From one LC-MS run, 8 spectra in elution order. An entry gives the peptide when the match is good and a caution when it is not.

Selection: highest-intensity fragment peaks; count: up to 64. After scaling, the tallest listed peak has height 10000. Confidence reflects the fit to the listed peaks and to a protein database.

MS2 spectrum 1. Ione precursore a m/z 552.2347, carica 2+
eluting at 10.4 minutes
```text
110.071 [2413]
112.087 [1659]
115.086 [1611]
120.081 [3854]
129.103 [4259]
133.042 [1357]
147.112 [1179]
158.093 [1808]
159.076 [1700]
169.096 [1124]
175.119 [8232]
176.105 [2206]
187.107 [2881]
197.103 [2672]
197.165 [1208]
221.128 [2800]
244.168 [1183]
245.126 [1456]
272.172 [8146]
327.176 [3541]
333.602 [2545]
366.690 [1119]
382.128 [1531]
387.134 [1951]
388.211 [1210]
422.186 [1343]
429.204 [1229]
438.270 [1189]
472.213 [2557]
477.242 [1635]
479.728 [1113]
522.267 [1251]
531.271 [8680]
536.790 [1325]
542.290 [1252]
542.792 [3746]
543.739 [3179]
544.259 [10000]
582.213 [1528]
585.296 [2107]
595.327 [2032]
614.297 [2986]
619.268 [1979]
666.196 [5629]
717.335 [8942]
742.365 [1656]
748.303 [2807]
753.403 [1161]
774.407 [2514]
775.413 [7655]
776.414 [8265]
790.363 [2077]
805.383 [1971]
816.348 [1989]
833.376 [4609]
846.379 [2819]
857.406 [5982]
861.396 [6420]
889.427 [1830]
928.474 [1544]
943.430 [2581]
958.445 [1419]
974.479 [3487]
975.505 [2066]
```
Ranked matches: none found
Measured neutral mass: 1102.455 Da

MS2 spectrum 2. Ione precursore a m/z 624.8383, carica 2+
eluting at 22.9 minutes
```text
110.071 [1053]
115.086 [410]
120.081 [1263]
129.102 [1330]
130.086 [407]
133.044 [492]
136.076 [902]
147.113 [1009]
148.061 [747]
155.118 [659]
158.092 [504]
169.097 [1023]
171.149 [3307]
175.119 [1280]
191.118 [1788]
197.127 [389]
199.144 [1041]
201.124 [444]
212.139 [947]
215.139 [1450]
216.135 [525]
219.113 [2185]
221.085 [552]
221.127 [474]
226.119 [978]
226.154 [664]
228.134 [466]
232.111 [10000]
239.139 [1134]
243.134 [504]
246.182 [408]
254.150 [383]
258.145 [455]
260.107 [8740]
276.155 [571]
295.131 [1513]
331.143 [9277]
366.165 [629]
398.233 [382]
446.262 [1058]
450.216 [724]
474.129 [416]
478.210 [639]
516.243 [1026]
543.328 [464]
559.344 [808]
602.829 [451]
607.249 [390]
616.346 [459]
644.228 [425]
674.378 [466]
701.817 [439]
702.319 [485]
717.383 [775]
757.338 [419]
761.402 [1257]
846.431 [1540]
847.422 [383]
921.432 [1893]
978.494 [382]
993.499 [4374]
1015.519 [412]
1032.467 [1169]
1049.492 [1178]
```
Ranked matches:
* (+26)-TKFETEQALR, 30%
Measured neutral mass: 1247.662 Da
Assignments: 175.119 (y1 +R) | 616.346 (y5) | 717.383 (y6 +T) | 846.431 (y7 +E) | 993.499 (y8 +F) | 158.092 (y1-NH3) | 239.139 (b2-NH3) | 120.081 (imm F)

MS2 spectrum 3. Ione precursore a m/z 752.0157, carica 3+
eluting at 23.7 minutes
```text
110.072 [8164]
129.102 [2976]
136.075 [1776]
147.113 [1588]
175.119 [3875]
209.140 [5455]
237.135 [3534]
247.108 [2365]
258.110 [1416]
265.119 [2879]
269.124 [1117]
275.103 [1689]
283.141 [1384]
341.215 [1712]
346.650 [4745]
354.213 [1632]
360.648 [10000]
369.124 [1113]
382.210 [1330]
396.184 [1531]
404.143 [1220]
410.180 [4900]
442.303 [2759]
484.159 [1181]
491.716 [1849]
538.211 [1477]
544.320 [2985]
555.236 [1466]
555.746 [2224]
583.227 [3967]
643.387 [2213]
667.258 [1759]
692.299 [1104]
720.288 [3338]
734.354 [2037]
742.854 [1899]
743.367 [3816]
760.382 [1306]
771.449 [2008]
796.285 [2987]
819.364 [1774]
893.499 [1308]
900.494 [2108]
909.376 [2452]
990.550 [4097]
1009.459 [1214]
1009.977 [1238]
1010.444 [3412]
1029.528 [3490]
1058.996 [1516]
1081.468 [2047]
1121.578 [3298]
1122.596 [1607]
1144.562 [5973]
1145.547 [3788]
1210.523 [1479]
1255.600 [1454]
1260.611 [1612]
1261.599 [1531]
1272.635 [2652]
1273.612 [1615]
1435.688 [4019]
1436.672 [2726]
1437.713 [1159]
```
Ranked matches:
* HVDC(cam)AHVYQN(deam)EEQVGQAIR, 99%
Modified residues: carbamidomethylation on C4 and deamidation on N10
Share of listed intensity explained: 52%
Protein: NADP-dependent oxidoreductase domain-containing protein (LOC538060, A0ABI0NIP5)
Protein positions: 48-66
Measured neutral mass: 2253.025 Da
Assignments: 175.119 (y1 +R) | 544.320 (y5) | 643.387 (y6 +V) | 771.449 (y7 +Q) | 900.494 (y8 +E) | 1029.528 (y9 +E) | 1144.562 (y10 +N(deam)) | 1272.635 (y11 +Q) | 1435.688 (y12 +Y) | 1009.459 (y17 2+) | 1058.996 (y18 2+ +V) | 237.135 (b2 +HV) | 583.227 (b5 +DC(cam)A) | 720.288 (b6 +H) | 360.648 (b6 2+) | 819.364 (b7 +V) | 410.180 (b7 2+) | 491.716 (b8 2+ +Y) | 555.746 (b9 2+ +Q) | 1255.600 (y11-NH3) | 209.140 (a2) | 555.236 (a5) | 692.299 (a6) | 258.110 (int. EQ) | 484.159 (int. DC(cam)AH) | 110.072 (imm H) | 136.075 (imm Y)

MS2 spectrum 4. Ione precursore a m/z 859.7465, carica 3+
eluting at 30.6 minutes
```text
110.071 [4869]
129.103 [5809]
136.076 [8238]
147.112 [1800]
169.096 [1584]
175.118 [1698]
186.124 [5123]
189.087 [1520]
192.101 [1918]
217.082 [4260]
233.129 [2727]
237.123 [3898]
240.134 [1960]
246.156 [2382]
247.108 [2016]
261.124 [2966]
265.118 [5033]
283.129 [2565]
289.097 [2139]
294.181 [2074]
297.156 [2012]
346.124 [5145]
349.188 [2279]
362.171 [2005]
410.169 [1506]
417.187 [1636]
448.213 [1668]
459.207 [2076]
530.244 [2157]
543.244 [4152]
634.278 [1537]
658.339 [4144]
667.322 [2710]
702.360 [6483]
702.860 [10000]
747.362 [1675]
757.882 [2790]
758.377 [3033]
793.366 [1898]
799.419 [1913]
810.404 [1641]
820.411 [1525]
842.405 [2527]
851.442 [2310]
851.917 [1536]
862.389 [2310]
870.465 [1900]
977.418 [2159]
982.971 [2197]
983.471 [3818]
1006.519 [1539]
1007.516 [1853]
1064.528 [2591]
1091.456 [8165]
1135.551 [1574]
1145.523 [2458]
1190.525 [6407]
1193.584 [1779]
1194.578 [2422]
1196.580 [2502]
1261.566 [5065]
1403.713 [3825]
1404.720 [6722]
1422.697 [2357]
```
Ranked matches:
* YTYGKPMQGVAHVSVC(cam)QKPYTY, 90%
Modified residues: carbamidomethylation on C16
Share of listed intensity explained: 26%
Protein: Alpha-2-macroglobulin like 1 (A2ML1, F1MB32)
Protein positions: 246-267
Measured neutral mass: 2576.218 Da
Termini: one end was not made by the enzyme
Assignments: 283.129 (y2 +TY) | 543.244 (y4 +PY) | 1145.523 (y9) | 982.971 (y17 2+) | 265.118 (b2 +YT) | 1196.580 (b11) | 667.322 (b12 2+ +H) | 247.108 (b2-H2O) | 410.169 (b3-H2O) | 237.123 (a2) | 349.188 (int. YGK) | 362.171 (int. PYT) | 110.071 (imm H) | 136.076 (imm Y) | 983.471 (y17 2+ 13C)

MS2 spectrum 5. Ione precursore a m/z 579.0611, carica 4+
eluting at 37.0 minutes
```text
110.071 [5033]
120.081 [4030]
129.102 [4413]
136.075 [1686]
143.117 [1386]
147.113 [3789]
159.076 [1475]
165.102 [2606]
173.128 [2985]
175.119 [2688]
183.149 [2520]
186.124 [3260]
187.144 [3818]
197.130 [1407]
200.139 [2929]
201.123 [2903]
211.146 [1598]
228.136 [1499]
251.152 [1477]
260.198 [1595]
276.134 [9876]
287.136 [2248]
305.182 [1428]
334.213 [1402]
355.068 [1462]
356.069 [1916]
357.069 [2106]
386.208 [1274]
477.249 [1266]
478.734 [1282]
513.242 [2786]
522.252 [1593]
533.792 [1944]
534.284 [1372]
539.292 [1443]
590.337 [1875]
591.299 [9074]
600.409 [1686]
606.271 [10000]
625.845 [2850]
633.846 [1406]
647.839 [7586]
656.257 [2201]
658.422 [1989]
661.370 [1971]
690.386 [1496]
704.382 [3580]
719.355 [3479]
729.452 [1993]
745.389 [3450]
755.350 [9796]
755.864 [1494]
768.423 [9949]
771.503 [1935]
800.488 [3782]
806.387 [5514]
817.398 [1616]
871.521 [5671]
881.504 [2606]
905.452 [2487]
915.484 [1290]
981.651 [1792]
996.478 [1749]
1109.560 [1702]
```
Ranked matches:
* GKAEAADLRPGDIIVSIN(deam)GESAK at M+1, 90%
Modified residues: deamidation on N18
Share of listed intensity explained: 33%
Protein: PDZ and LIM domain protein 2 (PDLIM2, Q3T0C8)
Protein positions: 36-58
Measured neutral mass: 2312.215 Da (M+1 peak)
Assignments: 147.113 (y1 +K) | 305.182 (y3 +SA) | 606.271 (y6 +N(deam)GE) | 719.355 (y7 +I) | 806.387 (y8 +S) | 905.452 (y9 +V) | 186.124 (b2 +GK) | 591.299 (b12 2+) | 647.839 (b13 2+ +I) | 704.382 (b14 2+ +I) | 129.102 (y1-H2O) | 200.139 (y2-H2O) | 201.123 (y2-NH3) | 120.081 (b3-H2O 2+)

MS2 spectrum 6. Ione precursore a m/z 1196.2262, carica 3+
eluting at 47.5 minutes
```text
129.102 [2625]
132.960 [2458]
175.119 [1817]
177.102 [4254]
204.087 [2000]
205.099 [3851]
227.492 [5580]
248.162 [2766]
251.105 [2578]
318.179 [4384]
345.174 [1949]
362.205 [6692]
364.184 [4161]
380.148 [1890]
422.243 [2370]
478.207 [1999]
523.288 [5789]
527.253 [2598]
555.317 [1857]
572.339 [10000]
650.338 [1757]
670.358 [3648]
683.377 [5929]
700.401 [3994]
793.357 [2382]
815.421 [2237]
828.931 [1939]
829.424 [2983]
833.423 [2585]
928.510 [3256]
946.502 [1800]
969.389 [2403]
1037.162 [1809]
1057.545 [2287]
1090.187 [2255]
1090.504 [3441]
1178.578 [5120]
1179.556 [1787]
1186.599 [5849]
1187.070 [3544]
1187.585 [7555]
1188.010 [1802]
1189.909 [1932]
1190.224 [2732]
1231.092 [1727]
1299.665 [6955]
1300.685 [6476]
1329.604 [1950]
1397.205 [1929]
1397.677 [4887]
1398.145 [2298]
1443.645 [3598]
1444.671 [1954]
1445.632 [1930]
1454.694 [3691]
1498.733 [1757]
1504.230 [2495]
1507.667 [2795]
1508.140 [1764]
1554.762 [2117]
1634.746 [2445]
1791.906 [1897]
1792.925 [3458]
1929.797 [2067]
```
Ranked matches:
* GFIC(cam)TVDGFKDSDEELDN(deam)DKIEELDQPINTK at M+1, 45%
* GFIC(cam)TVDGFKDSDEELDNDKIEELDQPINTK at M+2, 40%
Protein: Solute carrier family 26 member 3 (SLC26A3, F1N207)
Protein positions: 588-618
Measured neutral mass: 3585.657 Da (M+1 peak)
Assignments for the first candidate: 248.162 (y2 +TK) | 362.205 (y3 +N) | 572.339 (y5 +PI) | 700.401 (y6 +Q) | 815.421 (y7 +D) | 928.510 (y8 +L) | 1057.545 (y9 +E) | 1186.599 (y10 +E) | 1299.665 (y11 +I) | 650.338 (y11 2+) | 829.424 (y14 2+ +N(deam)DK) | 1634.746 (y28 2+) | 205.099 (b2 +GF) | 318.179 (b3 +I) | 478.207 (b4 +C(cam)) | 793.357 (b7 +TVD) | 1443.645 (b25 2+) | 1507.667 (b26 2+ +Q) | 129.102 (y1-H2O) | 345.174 (y3-NH3) | 555.317 (y5-NH3) | 683.377 (y6-NH3) | 1445.632 (y25-H2O 2+) | 177.102 (a2) | 1190.224 (parent-NH3 3+)

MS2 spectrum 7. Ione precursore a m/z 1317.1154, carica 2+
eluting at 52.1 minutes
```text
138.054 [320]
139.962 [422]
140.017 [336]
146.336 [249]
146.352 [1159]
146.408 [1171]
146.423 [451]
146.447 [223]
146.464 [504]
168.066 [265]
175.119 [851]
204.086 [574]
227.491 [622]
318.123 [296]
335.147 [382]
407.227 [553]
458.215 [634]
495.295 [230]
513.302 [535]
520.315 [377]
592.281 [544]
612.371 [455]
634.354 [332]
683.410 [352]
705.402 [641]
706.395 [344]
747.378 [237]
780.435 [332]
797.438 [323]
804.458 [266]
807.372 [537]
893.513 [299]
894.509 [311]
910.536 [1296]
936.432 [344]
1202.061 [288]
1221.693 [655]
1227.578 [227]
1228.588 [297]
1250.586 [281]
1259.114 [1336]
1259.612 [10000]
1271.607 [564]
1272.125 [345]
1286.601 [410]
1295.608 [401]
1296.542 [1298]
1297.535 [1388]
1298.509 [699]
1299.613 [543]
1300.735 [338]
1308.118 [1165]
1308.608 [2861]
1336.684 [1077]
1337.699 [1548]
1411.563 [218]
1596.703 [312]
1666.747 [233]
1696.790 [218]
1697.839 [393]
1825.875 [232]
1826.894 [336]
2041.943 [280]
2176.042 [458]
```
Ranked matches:
* DWRPALNLAALDC(cam)AEETNSAVC(cam)R at M+1, 90%
Modified residues: carbamidomethylation on C13 and carbamidomethylation on C22
Share of listed intensity explained: 51%
Protein: Sulfhydryl oxidase (QSOX1, F1MM32)
Protein positions: 90-112
Measured neutral mass: 2632.216 Da (M+1 peak)
Assignments: 175.119 (y1 +R) | 335.147 (y2 +C(cam)) | 592.281 (y5 +SAV) | 807.372 (y7 +TN) | 936.432 (y8 +E) | 1296.542 (y11 +C(cam)AE) | 1411.563 (y12 +D) | 1666.747 (y15 +AAL) | 1259.114 (y22 2+) | 458.215 (b3 +DWR) | 1221.693 (b11) | 1336.684 (b12 +D) | 1696.790 (b15 +C(cam)AE) | 1825.875 (b16 +E) | 318.123 (y2-NH3) | 1250.586 (y22-NH3 2+) | 1308.118 (parent-NH3 2+) | 1259.612 (y22 2+ 13C) | 1297.535 (y11 13C) | 1337.699 (b12 13C)

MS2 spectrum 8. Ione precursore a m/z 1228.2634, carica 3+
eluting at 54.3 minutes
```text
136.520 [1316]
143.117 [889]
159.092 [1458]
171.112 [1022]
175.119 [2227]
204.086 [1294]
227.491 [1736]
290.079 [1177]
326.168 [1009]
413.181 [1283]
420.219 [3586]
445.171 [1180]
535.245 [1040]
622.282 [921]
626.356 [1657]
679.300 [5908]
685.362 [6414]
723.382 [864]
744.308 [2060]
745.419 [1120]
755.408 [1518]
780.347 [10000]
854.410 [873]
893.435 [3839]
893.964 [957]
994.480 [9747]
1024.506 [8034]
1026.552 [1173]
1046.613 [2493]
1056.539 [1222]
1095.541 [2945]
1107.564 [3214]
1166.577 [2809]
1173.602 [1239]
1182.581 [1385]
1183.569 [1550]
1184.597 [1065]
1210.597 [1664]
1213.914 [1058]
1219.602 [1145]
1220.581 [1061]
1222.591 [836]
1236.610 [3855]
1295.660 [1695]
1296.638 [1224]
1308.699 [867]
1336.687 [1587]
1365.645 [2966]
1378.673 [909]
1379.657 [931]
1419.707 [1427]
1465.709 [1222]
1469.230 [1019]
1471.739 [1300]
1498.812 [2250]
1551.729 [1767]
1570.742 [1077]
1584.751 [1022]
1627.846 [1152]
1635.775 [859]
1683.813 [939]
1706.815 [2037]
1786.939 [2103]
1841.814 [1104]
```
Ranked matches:
* FHSGWEPPLDVLQEAPWEVEGLAAPGDEPAPVSR, 90%
Modified residues: none
Share of listed intensity explained: 28%
Protein: Epidermal growth factor receptor kinase substrate 8-like protein 2 (EPS8L2, G5E5T1)
Protein positions: 558-591
Measured neutral mass: 3681.768 Da
Assignments: 175.119 (y1 +R) | 626.356 (y6) | 755.408 (y7 +E) | 1024.506 (y10 +PGD) | 1095.541 (y11 +A) | 1166.577 (y12 +A) | 1336.687 (y14 +GL) | 1465.709 (y15 +E) | 744.308 (b6) | 1378.673 (b12) | 1635.775 (b14 +QE) | 1706.815 (b15 +A) | 893.435 (b16-H2O 2+) | 1222.591 (parent-NH3 3+) | 326.168 (int. PLD) | 413.181 (int. WEP) | 159.092 (imm W)

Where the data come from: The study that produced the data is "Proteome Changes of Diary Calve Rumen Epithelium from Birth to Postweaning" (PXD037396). Organism of origin: Bos taurus. The sample: strain: Holstein; material: rumen epithelium. Proteins were digested with trypsin. The instrument was Q Exactive HF, and the fragmentation method was HCD.